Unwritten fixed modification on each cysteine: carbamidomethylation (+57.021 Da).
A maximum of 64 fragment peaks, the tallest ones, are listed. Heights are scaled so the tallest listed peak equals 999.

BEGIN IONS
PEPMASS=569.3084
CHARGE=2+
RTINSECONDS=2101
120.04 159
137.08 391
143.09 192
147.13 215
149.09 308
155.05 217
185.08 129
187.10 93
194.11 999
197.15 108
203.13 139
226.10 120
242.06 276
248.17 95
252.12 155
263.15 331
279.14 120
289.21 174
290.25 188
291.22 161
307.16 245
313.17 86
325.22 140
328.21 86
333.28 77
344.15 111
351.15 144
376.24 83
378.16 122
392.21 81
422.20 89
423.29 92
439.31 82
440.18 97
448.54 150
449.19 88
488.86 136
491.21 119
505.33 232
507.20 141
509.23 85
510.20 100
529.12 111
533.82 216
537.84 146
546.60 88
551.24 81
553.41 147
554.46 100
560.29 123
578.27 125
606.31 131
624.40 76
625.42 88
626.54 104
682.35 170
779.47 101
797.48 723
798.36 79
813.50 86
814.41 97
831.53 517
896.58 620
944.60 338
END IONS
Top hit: AGLVDDFEK[Label:13C(6)15N(2)]K[Label:13C(6)15N(2)] (firm)
Mass error: -2.3 ppm
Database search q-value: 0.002
Observed mass: 1136.602 Da
Stretches of unproven order: D6-K9
Annotated peaks: 155.05: y1, 682.35: y5, 797.48: y6, 896.58: y7, 505.33: y8++, 533.82: y9++, 242.06: b3, 137.08: y1-H2O, 313.17: a4, 560.29: prec-H2O++, 120.04: imm(F), 798.36: y6 13C

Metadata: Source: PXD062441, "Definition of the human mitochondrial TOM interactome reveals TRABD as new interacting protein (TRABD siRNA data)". Biological source: Homo sapiens. Sample details: strain: HEK293 Flp-In T-REx; material: whole cell lysate; medium: SILAC DMEM high glucose with 10% dialyzed FBS; time: 72 h after siRNA transfection; silac mix: TRABD siRNA versus non-targeting siRNA. Digested with trypsin. MS/MS on Orbitrap Ascend, fragmentation by HCD. Fragment masses are of low resolution, good to about 0.5 m/z.